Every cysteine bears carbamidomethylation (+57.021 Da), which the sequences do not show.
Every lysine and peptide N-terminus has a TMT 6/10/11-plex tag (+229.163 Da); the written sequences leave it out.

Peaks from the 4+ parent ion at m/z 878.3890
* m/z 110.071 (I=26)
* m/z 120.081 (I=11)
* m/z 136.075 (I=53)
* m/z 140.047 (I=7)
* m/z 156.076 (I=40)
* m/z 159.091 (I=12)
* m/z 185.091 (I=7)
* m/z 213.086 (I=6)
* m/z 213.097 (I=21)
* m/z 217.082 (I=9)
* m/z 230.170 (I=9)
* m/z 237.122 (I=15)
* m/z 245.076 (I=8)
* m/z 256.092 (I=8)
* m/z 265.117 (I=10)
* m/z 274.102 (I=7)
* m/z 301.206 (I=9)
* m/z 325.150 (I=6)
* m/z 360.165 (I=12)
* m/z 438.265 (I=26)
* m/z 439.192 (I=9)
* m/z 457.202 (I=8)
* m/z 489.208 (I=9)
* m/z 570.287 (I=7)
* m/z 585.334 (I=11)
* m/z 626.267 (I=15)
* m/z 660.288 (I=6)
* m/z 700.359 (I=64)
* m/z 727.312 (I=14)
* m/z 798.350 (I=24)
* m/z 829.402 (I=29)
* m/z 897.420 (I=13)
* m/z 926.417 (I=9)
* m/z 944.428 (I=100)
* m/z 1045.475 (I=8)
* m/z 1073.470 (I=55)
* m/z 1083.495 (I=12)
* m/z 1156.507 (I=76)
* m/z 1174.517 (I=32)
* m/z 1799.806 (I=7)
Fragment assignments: 110.071 is imm. H; 120.081 is imm. F; 136.075 is imm. Y; 156.076 is y1; 159.091 is imm. W; 185.091 is int. PS; 213.097 is y2; 217.082 is int. TD; 230.170 is tag ion; 237.122 is int. TY-CO; 245.076 is int. DE; 256.092 is int. TDG-H2O; 265.117 is int. TY; 274.102 is int. TDG; 301.206 is b1; 360.165 is y3; 438.265 is b2; 439.192 is int. ATHE; 457.202 is int. PSGTN; 489.208 is y4; 570.287 is int. PSGTNL; 585.334 is b3; 626.267 is y5; 660.288 is b9-H2O^2; 700.359 is b4; 727.312 is y6; 798.350 is y7; 829.402 is b5; 897.420 is y8; 926.417 is b6-H2O; 944.428 is b6; 1045.475 is a7; 1073.470 is b7; 1083.495 is y9; 1156.507 is b8-H2O; 1174.517 is b8; 1799.806 is y16
Call: AHFDEDETYTDGTPSGTNLM(+15.99)WVATHEFGH - about even, 60% or AHFDEDETYTDGTP(+15.99)SGTNLMWVATHEFGH - less likely, 35%
Protein: Peptidase metallopeptidase domain-containing protein (NEMVEDRAFT_v1g82725, A7RIQ1); Location: 154-182; Species: Nematostella vectensis; Observed mass: 3509.527 Da

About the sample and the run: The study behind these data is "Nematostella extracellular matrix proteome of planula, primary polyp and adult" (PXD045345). In terms of species, the sample is from Nematostella vectensis. Conditions of this sample: material: decellularized mesoglea (extracellular matrix). enzyme=trypsin. What were the spectra measured on? Q Exactive.